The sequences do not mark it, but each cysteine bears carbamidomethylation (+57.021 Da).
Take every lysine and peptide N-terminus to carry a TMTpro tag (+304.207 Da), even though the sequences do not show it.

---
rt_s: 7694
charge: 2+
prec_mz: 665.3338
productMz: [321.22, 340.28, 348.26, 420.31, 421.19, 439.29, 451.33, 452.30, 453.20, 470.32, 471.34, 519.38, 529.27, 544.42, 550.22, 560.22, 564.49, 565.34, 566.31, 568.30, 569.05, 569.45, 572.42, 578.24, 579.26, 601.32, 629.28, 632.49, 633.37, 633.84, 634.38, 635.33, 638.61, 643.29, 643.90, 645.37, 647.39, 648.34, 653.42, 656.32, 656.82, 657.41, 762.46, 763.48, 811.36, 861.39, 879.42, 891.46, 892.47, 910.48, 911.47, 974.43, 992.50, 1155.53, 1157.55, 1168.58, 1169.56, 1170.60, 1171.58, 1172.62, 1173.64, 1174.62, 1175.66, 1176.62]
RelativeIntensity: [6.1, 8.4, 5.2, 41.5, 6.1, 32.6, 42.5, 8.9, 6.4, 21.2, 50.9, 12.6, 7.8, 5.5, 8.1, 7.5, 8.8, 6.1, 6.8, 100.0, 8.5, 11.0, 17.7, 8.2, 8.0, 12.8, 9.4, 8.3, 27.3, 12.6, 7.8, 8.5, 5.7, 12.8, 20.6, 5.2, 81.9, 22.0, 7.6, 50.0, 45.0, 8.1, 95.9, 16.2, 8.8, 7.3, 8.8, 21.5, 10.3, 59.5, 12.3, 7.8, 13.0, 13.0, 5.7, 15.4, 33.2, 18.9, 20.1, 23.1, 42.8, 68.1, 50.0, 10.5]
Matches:
1) DVQDETYR - 0.99
Modified residues: only the fixed ones | Chemical formula: C50[13C]7H89N13[15N]2O21 | Calculated monoisotopic mass: 1328.6533 Da | Precursor error: -0.2 ppm | Intensity explained: 44% | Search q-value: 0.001 | Protein: Pseudouridylate synthase 1 homolog (PUS1, Q9Y606) | Neutral mass: 1328.653 Da | Order not shown by the fragments: none
Fragment ions: 439.29 y3 | 568.30 y4 | 811.36 y6 | 910.48 y7 | 420.31 b1 | 519.38 b2 | 647.39 b3 | 762.46 b4 | 891.46 b5 | 992.50 b6 | 1155.53 b7 | 321.22 y2-NH3 | 974.43 b6-H2O | 656.32 parent-H2O++ | 648.34 b3 iso1 | 763.48 b4 iso1 | 911.47 y7 iso1

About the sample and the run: The biological material was derived from Homo sapiens. Chemical proteomic (activity-based protein profiling) study of bicyclopyrrolidine acrylamide stereoprobes to find proteins they engage stereoselectively in human cancer cells, leading to a TRMT112 ligand that acts only in the METTL5 complex. These runs are fractions of one TMT multiplex from protein-directed ABPP in Ramos cells pretreated with non-alkyne competitors or DMSO and then with stereomatched alkyne probes. Sample details: strain: Ramos; material: cells; extract: streptavidin enrichment of probe-labelled proteins (protein-directed ABPP); method: TMT multiplex, MS3, Orbitrap; multiplexed conditions: DMSO or competitors FWG-1A, FWG-1B, FWG-2A, FWG-2B (50 µM, 3 h) followed by alkyne probes FWG-3A, FWG-3B, FWG-4A, FWG-4B (10 µM, 1 h); fraction: 02. The digest was prepared with trypsin. Acquired with CID fragmentation. MS2 resolution: low (0.5 m/z tolerance).